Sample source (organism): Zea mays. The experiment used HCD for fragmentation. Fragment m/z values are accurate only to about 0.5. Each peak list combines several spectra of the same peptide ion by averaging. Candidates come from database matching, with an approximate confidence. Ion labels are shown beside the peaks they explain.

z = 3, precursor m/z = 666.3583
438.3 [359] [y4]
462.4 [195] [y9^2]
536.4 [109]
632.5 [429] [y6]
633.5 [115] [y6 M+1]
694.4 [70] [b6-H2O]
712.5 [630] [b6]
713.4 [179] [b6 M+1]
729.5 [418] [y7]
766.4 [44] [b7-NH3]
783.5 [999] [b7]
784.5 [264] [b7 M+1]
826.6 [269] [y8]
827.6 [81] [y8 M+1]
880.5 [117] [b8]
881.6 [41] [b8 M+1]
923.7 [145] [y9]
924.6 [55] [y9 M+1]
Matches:
#1 RSQPQDAPPPPPPPPPPPK - 90%
Molecular formula: C92H141N25O25
Intensity explained: 98%
Order not fixed by the main ion series: R1-D6, P16-K19